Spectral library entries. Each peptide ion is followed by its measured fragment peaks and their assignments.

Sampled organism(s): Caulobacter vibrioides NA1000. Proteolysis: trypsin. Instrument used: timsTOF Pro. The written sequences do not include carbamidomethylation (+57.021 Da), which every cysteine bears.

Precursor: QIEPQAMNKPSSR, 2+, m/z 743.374
(222.129 2)
(250.118 2)
(297.156 3)
(300.059 2)
(319.160 3)
(371.192 4) <b3>
(418.185 3)
(423.161 2)
(426.203 3)
(446.234 3) <y4>
(447.240 4)
(451.226 2) <b4-NH3>
(452.223 2)
(459.264 3)
(478.154 2)
(500.356 3)
(501.743 2)
(511.706 2)
(517.742 3)
(522.173 2)
(523.672 2)
(524.255 3)
(531.773 2)
(545.145 2)
(552.286 2)
(558.282 16) <y10++>
(567.657 3)
(574.336 3) <y5>
(578.781 3)
(598.053 2)
(601.209 2)
(604.129 3)
(613.793 3) <y11-H2O++>
(614.236 2)
(614.302 5) <y11-NH3++>
(615.277 3)
(618.348 3)
(622.804 9) <y11++>
(630.282 2)
(641.812 3)
(650.257 3)
(651.194 2)
(660.892 2)
(670.321 3)
(675.345 2)
(688.375 8) <y6>
(688.395 3)
(690.343 4)
(695.322 2)
(697.826 2)
(707.312 2)
(707.830 2)
(710.365 2)
(726.353 2)
(733.335 3)
(735.373 17)
(798.194 2)
(819.420 5) <y7>
(890.459 4) <y8>
(891.435 2)
(1115.559 11) <y10>
(1467.625 6)
(1467.729 68)
(1485.746 100) <prec>
Certainty: 0.99

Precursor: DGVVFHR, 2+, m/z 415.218
(244.123 1)
(247.141 2) <internal-VF>
(252.145 4)
(257.136 1) <internal-FH-CO>
(257.162 2)
(258.143 2)
(268.107 3)
(272.121 4) <b3>
(277.142 2)
(285.136 7) <internal-FH>
(294.166 1) <y2-H2O>
(295.151 14) <y2-NH3>
(302.160 2)
(312.177 19) <y2>
(353.658 1)
(358.206 2)
(360.253 2)
(364.171 1)
(369.144 1)
(384.202 2) <internal-VFH>
(399.177 1)
(399.216 2)
(402.214 1)
(402.231 2)
(410.229 2)
(419.183 1)
(424.205 1)
(425.197 2)
(441.233 1) <y3-H2O>
(442.150 1)
(442.219 8) <y3-NH3>
(444.233 1)
(459.245 75) <y3>
(499.288 1)
(527.251 1)
(536.227 1)
(541.285 11) <y4-NH3>
(542.302 2)
(558.286 1)
(558.314 100) <y4>
(560.343 1)
(568.304 2)
(640.372 2)
(655.283 2)
(657.382 14) <y5>
(714.398 1) <y6>
(715.421 2)
(771.459 2)
Certainty: 0.99

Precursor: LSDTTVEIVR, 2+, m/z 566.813
(258.105 14)
(258.153 18)
(294.174 12)
(298.137 25) <b3-H2O>
(316.149 24) <b3>
(363.120 14)
(369.703 14)
(370.127 17)
(381.176 14)
(393.235 16)
(401.128 13)
(401.263 18)
(413.648 13)
(416.212 16)
(438.156 14)
(439.118 13)
(482.221 27)
(484.195 20)
(486.218 12)
(492.260 15)
(496.235 13)
(501.721 14)
(502.775 15)
(508.769 13)
(514.276 22)
(516.313 38) <y4>
(528.714 12)
(530.583 16)
(539.315 14)
(548.749 12)
(552.934 24)
(553.258 18)
(557.288 19)
(557.811 23) <prec-H2O++>
(558.238 13)
(561.933 18)
(598.269 14)
(607.773 15)
(615.382 37) <y5>
(629.002 14)
(670.321 15)
(676.312 22)
(678.295 13)
(678.357 14)
(693.795 12)
(716.426 62) <y6>
(732.812 13)
(734.376 13)
(741.829 17)
(744.380 16)
(756.389 14)
(781.314 13)
(781.350 14)
(817.489 25) <y7>
(818.472 14)
(831.424 72)
(932.517 24) <y8>
(933.490 15)
(933.514 33)
(975.449 12)
(1019.540 94) <y9>
(1106.568 57)
(1131.542 60)
(1131.567 100)
Certainty: 0.99

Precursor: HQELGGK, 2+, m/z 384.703
(234.099 12)
(237.096 14)
(241.080 13)
(244.161 11)
(249.097 27) <b2-NH3>
(250.078 15)
(251.101 21)
(251.112 100)
(261.147 22)
(261.157 48) <y3>
(266.126 44) <b2>
(268.130 16)
(276.166 64)
(295.098 12)
(323.100 16)
(323.137 12)
(324.111 12)
(331.102 11)
(332.135 27)
(335.160 13)
(336.172 16)
(339.143 14)
(346.199 12)
(354.171 16)
(358.205 15)
(360.135 21)
(368.128 14)
(373.210 13)
(374.235 79) <y4>
(376.193 19) <prec-NH3++>
(377.153 74) <b3-H2O>
(394.128 23)
(395.112 14)
(395.163 46) <b3>
(397.172 15)
(397.185 21)
(400.231 38)
(404.233 12)
(411.204 16)
(421.176 13)
(430.250 13)
(445.218 16)
(447.272 33)
(470.240 13)
(472.223 12)
(480.251 11)
(483.227 11)
(485.270 14) <y5-H2O>
(493.202 13)
(496.245 15)
(503.287 36) <y5>
(514.299 15)
(530.226 40)
(559.329 26)
(565.275 13) <b5>
(566.258 12)
(594.305 12) <a6>
(596.317 18)
(613.329 20) <y6-H2O>
(614.317 45) <y6-NH3>
(622.294 50) <b6>
(631.336 21) <y6>
(631.360 32)
(640.299 16)
Certainty: 0.99